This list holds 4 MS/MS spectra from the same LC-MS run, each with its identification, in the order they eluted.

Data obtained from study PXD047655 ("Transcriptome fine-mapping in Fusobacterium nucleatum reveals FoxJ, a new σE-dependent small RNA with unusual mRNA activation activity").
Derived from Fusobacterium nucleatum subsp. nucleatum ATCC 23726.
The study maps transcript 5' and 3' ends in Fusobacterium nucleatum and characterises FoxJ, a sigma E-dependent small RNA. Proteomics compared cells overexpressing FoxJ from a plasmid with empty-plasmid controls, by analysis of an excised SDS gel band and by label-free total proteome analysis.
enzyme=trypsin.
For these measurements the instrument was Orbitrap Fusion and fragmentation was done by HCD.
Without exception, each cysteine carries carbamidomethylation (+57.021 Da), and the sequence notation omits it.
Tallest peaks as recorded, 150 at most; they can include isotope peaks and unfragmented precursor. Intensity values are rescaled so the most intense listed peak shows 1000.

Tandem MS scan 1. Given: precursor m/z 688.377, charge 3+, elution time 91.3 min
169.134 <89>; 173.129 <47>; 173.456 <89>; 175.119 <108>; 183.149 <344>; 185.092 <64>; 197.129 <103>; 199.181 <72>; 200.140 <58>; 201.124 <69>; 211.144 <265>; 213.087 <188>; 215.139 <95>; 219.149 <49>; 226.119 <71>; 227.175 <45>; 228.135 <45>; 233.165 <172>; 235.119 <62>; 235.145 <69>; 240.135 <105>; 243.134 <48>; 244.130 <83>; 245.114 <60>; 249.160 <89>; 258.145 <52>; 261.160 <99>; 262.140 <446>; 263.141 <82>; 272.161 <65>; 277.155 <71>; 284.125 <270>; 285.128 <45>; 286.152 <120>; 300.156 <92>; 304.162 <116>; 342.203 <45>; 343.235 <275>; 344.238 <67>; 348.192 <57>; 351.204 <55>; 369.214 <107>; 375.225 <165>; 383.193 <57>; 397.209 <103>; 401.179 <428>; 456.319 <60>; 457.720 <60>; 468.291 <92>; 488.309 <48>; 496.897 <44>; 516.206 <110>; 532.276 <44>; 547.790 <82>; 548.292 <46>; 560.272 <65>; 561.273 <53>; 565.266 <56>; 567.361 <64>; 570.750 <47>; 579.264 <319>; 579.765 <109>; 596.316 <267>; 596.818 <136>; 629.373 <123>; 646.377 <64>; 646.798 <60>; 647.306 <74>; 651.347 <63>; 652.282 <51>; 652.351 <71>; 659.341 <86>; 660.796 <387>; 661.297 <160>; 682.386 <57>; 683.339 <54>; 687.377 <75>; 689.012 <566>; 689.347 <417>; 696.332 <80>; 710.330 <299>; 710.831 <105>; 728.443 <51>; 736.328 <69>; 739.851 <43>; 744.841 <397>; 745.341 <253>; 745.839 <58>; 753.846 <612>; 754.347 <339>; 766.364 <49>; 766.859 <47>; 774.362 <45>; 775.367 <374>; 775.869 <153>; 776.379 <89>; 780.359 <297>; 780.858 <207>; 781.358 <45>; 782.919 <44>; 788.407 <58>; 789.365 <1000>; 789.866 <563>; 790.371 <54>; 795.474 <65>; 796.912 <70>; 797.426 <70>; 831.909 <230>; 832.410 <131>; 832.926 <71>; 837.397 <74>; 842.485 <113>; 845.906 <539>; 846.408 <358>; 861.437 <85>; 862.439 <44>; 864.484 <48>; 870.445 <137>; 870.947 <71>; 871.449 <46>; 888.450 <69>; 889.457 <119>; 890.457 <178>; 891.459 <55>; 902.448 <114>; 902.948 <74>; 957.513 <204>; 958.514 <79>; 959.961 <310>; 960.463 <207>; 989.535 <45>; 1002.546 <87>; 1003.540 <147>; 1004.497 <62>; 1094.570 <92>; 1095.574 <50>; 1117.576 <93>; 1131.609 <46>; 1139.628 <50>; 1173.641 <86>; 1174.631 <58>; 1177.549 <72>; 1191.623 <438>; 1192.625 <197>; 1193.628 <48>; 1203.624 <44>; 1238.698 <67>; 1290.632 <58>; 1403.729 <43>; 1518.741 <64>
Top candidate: LPIFSGSGLPHN(+0.98)NVAAQIAR (95%)
Explained intensity: 15%
Assigned peaks: 175.119 [y1] | 183.149 [a2] | 211.144 [b2] | 547.790 [y10 2+] | 548.292 [y10 2+ iso1] | 596.316 [y11 2+] | 596.818 [y11 2+ iso1] | 629.373 [y6] | 728.443 [y7] | 796.912 [y16 2+] | 842.485 [y8] | 861.437 [y17-H2O 2+] | 870.445 [y17 2+] | 870.947 [y17 2+ iso1] | 871.449 [y17 2+ iso2] | 957.513 [y9] | 958.514 [y9 iso1] | 1094.570 [y10] | 1095.574 [y10 iso1] | 1191.623 [y11] | 1192.625 [y11 iso1] | 1193.628 [y11 iso2] | 1203.624 [b12-H2O]

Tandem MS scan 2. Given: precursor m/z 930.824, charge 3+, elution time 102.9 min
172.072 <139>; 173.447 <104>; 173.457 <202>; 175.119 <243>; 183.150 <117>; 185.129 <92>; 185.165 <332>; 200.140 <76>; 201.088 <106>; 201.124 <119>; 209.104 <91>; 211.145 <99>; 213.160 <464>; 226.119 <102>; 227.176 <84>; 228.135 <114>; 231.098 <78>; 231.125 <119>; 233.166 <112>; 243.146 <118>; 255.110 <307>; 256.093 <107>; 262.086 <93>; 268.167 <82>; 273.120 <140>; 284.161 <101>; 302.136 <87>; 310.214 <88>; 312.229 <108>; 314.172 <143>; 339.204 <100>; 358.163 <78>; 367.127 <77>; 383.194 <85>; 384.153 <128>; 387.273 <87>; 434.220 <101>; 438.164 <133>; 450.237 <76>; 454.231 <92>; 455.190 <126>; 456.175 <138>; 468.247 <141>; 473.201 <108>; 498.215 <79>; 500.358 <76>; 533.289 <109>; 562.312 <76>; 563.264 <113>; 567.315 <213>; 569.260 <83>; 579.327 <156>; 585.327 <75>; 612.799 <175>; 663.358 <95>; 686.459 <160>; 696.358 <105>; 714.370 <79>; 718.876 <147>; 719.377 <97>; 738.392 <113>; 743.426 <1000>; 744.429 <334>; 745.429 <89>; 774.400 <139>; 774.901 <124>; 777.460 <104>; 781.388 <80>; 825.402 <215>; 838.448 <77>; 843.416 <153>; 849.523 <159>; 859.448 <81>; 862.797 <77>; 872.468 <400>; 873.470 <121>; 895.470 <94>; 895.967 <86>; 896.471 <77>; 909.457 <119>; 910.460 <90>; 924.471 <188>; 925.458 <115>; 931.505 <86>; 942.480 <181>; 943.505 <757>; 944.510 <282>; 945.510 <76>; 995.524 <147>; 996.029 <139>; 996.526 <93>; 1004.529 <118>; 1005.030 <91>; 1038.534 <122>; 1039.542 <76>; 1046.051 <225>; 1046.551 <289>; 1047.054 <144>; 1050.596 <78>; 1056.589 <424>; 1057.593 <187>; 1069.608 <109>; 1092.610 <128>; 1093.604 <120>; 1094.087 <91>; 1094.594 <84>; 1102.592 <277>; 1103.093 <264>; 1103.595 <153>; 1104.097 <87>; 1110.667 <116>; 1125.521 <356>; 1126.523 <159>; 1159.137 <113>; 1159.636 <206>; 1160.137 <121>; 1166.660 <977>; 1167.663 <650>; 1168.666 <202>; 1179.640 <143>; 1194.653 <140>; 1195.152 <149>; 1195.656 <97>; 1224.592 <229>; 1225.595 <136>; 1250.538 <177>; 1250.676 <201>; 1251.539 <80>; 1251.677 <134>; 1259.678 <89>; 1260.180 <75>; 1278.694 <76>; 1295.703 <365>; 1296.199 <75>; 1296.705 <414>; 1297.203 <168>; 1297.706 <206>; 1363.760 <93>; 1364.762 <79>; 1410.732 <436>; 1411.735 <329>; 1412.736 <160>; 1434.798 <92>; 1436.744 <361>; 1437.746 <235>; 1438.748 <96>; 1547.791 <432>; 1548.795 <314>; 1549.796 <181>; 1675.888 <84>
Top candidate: NGTEALLTSINKHDEPGYYSVLLVR via the M+1 peak (99%)
Explained intensity: 45%
Assigned peaks: 172.072 [b2] | 175.119 [y1] | 255.110 [b3-H2O] | 256.093 [b3-NH3] | 273.120 [b3] | 302.136 [int TEA] | 314.172 [int EAL] | 384.153 [b4-H2O] | 387.273 [y3] | 455.190 [b5-H2O] | 456.175 [b5-NH3] | 473.201 [b5] | 500.358 [y4] | 569.260 [b6-NH3] | 686.459 [y6] | 774.400 [y13 2+] | 774.901 [y13 2+ iso1] | 838.448 [y14 2+] | 849.523 [y7] | 873.470 [y23 3+] | 895.470 [y15 2+] | 895.967 [y15 2+ iso1] | 896.471 [y15 2+ iso2] | 943.505 [y16-NH3 2+] | 995.524 [y17 2+] | 996.029 [y17 2+ iso1] | 996.526 [y17 2+ iso2] | 1046.051 [y18 2+] | 1046.551 [y18 2+ iso1] | 1047.054 [y18 2+ iso2] | 1069.608 [y9] | 1094.087 [y19-NH3 2+] | 1094.594 [y19-NH3 2+ iso1] | 1102.592 [y19 2+] | 1103.093 [y19 2+ iso1] | 1103.595 [y19 2+ iso2] | 1104.097 [y19 2+ iso3] | 1159.137 [y20 2+] | 1159.636 [y20 2+ iso1] | 1160.137 [y20 2+ iso2] | 1166.660 [y10] | 1167.663 [y10 iso1] | 1168.666 [y10 iso2] | 1194.653 [y21 2+] | 1195.152 [y21 2+ iso1] | 1195.656 [y21 2+ iso2] | 1295.703 [y11] | 1296.705 [y11 iso1] | 1297.706 [y11 iso2] | 1410.732 [y12] | 1411.735 [y12 iso1] | 1412.736 [y12 iso2] | 1547.791 [y13] | 1548.795 [y13 iso1] | 1549.796 [y13 iso2] | 1675.888 [y14]

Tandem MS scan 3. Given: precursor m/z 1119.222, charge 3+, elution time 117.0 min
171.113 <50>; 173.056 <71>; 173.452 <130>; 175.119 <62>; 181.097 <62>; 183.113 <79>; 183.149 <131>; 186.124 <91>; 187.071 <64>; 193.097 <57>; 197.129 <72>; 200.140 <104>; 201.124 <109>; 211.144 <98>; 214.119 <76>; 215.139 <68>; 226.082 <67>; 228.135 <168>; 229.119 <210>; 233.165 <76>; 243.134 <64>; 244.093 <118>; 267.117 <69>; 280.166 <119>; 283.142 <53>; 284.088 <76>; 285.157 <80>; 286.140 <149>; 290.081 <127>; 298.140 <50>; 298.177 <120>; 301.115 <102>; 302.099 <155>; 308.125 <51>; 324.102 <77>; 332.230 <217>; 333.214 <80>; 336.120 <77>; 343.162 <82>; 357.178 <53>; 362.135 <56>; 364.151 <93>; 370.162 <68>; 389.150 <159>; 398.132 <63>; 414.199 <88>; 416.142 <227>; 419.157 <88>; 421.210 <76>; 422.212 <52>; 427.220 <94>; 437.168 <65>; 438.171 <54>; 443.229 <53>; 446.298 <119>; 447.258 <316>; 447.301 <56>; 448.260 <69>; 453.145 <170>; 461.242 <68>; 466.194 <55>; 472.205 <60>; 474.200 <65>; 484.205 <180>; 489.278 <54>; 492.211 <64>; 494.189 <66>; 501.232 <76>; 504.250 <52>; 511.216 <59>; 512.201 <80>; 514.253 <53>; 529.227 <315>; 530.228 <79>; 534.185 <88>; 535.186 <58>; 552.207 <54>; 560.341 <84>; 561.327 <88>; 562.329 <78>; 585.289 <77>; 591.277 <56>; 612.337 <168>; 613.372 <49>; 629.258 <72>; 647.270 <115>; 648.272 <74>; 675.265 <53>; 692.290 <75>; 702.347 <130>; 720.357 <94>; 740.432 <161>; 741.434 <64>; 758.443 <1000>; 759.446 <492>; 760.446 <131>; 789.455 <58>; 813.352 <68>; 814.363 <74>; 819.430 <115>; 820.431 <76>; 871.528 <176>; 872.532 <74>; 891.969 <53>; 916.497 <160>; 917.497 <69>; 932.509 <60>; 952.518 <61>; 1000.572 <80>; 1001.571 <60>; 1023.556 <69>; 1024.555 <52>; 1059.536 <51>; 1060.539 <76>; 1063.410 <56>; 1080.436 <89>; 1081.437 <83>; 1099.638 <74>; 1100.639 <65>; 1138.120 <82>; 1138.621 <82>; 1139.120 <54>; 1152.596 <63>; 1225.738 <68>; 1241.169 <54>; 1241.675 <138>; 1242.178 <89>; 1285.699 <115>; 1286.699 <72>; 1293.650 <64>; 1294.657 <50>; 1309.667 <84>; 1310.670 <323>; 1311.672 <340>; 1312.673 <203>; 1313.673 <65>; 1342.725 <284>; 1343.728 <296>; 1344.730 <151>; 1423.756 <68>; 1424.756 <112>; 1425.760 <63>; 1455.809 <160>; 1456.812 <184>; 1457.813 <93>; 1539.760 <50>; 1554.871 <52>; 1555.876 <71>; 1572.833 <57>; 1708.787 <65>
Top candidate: DGENLYCEVPISYSTAVLGGEVEIPTLN(+0.98)GKK via the M+2 peak (90%)
Explained intensity: 50%
Assigned peaks: 173.056 [b2] | 226.082 [int GGE-H2O] | 228.135 [int LGG] | 244.093 [int GGE] | 280.166 [int PIS-H2O] | 284.088 [b3-H2O] | 286.140 [int GEV] | 298.177 [int PIS] | 301.115 [int GEN] | 302.099 [b3] | 332.230 [y3] | 343.162 [int GGEV] | 357.178 [int ENL] | 389.150 [int CEV] | 398.132 [b4-H2O] | 414.199 [int GENL] | 416.142 [b4] | 427.220 [int PTLN(+0.98)] | 447.258 [y4] | 448.260 [y4 iso1] | 453.145 [int YCE] | 461.242 [int PISY] | 501.232 [a5] | 511.216 [b5-H2O] | 512.201 [b5-NH3] | 529.227 [b5] | 530.228 [b5 iso1] | 560.341 [y5] | 612.337 [int PTLN(+0.98)GK] | 675.265 [b6-NH3] | 692.290 [b6] | 740.432 [y7-H2O] | 741.434 [y7-H2O iso1] | 758.443 [y7] | 759.446 [y7 iso1] | 760.446 [y7 iso2] | 871.528 [y8] | 872.532 [y8 iso1] | 1000.572 [y9] | 1001.571 [y9 iso1] | 1063.410 [b9-NH3] | 1080.436 [b9] | 1081.437 [b9 iso1] | 1099.638 [y10] | 1100.639 [y10 iso1] | 1285.699 [y12] | 1286.699 [y12 iso1] | 1342.725 [y13] | 1343.728 [y13 iso1] | 1344.730 [y13 iso2] | 1455.809 [y14] | 1456.812 [y14 iso1] | 1457.813 [y14 iso2] | 1554.871 [y15] | 1555.876 [y15 iso1]

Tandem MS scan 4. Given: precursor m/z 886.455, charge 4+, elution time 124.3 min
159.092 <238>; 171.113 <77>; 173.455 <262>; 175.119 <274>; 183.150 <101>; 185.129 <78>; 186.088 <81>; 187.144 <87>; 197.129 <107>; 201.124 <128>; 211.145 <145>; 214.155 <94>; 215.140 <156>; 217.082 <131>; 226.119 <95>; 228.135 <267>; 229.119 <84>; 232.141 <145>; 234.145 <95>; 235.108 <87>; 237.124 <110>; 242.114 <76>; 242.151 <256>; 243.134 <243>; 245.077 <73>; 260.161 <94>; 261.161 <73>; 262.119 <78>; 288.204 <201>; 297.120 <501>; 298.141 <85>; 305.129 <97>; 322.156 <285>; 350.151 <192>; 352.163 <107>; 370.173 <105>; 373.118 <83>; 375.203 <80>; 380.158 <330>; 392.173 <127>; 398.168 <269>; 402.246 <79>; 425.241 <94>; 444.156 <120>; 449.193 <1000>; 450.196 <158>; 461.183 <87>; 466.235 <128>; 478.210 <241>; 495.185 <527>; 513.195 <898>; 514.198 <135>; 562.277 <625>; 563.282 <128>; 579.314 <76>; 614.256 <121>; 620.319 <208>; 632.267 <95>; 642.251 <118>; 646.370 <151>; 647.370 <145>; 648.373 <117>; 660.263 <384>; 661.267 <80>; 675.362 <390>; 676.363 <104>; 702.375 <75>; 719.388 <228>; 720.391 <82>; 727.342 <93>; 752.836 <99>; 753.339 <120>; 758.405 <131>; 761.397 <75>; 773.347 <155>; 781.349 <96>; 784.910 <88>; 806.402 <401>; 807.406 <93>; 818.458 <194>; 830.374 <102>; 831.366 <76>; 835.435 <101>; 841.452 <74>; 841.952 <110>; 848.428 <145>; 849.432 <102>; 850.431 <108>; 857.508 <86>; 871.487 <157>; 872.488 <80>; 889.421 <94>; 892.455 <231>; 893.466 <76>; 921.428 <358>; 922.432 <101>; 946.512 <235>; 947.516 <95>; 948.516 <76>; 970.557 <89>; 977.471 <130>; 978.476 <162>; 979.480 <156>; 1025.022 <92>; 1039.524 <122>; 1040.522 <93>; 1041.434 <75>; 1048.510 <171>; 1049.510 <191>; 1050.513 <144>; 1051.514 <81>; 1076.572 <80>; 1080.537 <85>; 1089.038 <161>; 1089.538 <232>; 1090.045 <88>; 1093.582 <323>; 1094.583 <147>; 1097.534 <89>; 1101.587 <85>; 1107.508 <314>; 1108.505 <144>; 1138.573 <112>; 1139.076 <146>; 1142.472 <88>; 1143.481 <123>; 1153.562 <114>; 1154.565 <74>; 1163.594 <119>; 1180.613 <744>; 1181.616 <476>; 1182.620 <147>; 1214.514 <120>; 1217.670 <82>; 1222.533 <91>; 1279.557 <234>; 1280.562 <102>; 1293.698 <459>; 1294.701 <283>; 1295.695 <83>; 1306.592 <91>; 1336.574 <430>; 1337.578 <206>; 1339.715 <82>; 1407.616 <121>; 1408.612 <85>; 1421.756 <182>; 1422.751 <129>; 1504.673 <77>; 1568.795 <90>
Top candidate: KSNLDSLIVATDDERIYNEVINFGGQAIMTSK via the M+1 peak (90%)
Explained intensity: 10%
Assigned peaks: 159.092 [y3-H2O 2+] | 234.145 [y2] | 466.235 [y4] | 579.314 [y5] | 758.405 [b7] | 835.435 [y8] | 871.487 [b8] | 872.488 [b8 iso1] | 892.455 [y9] | 893.466 [y9 iso1] | 970.557 [b9] | 1039.524 [y10] | 1040.522 [y10 iso1] | 1089.038 [b19 2+] | 1089.538 [b19 2+ iso1] | 1090.045 [b19 2+ iso2] | 1138.573 [b20 2+] | 1139.076 [b20 2+ iso1] | 1153.562 [y11] | 1154.565 [y11 iso1]